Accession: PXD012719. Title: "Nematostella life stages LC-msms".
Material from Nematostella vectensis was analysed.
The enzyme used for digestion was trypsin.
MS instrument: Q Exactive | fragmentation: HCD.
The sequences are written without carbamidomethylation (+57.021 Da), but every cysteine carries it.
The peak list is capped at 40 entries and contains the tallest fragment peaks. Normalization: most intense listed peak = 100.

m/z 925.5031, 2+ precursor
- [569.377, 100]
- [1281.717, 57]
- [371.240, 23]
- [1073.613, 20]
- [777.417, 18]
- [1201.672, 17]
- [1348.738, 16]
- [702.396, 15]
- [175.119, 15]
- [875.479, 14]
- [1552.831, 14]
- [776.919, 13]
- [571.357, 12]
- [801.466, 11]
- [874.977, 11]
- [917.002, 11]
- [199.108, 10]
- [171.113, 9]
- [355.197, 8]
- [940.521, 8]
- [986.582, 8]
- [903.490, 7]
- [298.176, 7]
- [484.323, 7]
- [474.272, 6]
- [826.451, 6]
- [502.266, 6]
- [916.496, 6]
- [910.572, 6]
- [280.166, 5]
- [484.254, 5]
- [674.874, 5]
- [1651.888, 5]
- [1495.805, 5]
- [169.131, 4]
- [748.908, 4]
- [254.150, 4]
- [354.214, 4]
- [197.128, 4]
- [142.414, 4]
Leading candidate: no confident match
Observed mass: 1848.992 Da